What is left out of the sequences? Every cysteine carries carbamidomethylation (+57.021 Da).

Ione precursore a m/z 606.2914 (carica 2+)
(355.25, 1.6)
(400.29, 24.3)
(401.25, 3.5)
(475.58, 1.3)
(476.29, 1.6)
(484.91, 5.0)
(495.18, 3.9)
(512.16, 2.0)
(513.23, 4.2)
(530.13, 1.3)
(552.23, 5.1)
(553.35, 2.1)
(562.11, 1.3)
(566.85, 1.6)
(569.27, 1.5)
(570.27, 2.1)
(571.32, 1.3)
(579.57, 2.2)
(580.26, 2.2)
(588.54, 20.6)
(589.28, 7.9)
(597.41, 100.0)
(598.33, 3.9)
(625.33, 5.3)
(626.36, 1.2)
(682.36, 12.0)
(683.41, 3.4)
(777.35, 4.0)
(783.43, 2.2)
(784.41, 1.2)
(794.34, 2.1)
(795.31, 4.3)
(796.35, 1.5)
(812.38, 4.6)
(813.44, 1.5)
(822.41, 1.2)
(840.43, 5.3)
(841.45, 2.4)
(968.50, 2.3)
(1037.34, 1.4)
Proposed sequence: QDQGTGPQPQR
Confidence: 0.99
Modified residues: none | Chemical formula: C48H78N18O19 | Theoretical neutral mass: 1210.5691 Da | Precursor error: -0.7 ppm | Bond coverage: 6 of 10 | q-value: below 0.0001 | Measured neutral mass: 1210.568 Da | Stretches of unproven order: Q1-D2, P7-Q8, P9-R11
Fragment annotation: 400.29 y3 | 484.91 y9++ | 513.23 b5-NH3 | 569.27 b6-H2O | 570.27 b6-NH3 | 597.41 parent-H2O++ | 625.33 y5 | 626.36 y5 13C | 682.36 y6 | 683.41 y6 13C | 783.43 y7 | 794.34 b8-H2O | 795.31 b8-NH3 | 796.35 b8-NH3 13C | 812.38 b8 | 813.44 b8 13C | 840.43 y8 | 841.45 y8 13C | 968.50 y9

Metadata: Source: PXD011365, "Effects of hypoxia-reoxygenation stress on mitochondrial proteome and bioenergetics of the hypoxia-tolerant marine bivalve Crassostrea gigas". The sample is from Magallana gigas. Sample details: material: gill mitochondria; extract: phosphoprotein-enriched mitochondrial proteins. For digestion, trypsin was used. Fragment m/z values are accurate only to about 0.5.